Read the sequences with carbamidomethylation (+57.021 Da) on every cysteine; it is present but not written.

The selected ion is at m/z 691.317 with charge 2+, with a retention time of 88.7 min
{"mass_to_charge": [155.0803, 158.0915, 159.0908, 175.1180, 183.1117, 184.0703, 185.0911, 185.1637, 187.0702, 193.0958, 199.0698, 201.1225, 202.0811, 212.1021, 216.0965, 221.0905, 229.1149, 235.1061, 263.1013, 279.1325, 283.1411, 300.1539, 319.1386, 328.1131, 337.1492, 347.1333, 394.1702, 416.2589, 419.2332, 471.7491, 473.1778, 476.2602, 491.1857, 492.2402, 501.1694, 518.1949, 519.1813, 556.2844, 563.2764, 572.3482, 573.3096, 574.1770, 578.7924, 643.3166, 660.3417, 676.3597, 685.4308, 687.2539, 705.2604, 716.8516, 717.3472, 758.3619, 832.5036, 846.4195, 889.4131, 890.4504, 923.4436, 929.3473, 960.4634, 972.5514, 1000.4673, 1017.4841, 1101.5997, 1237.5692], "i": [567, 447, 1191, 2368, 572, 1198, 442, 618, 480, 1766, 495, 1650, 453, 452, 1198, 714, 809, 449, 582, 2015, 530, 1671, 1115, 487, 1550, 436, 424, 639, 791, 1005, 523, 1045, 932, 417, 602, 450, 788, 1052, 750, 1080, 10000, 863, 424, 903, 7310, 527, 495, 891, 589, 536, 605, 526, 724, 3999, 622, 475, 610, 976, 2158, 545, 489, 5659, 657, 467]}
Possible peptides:
1. GSGYGNWSPGPFR (99%)
PTMs: none | Monoisotopic mass: 1380.6211 Da | Matched intensity: 60% | Measured neutral mass: 1380.619 Da | Residues the ladder does not order: G1-S2, P11-F12
Assigned peaks: 155.0803 (internal PG); 158.0915 (y1-NH3); 159.0908 (imm(W)); 175.1180 (y1); 184.0703 (b3-H2O); 185.0911 (internal SP); 193.0958 (internal GY-CO); 202.0811 (b3); 221.0905 (internal GY); 347.1333 (b4-H2O); 419.2332 (y3); 476.2602 (y4); 518.1949 (b6-H2O); 519.1813 (b6-NH3); 556.2844 (y5-NH3); 573.3096 (y5); 643.3166 (y6-NH3); 660.3417 (y6); 705.2604 (b7-NH3); 846.4195 (y7); 960.4634 (y8); 1000.4673 (y9-NH3); 1017.4841 (y9); 1237.5692 (y11)

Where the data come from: Cleavage enzyme: trypsin. Mass spectrometer Q Exactive, fragmentation HCD.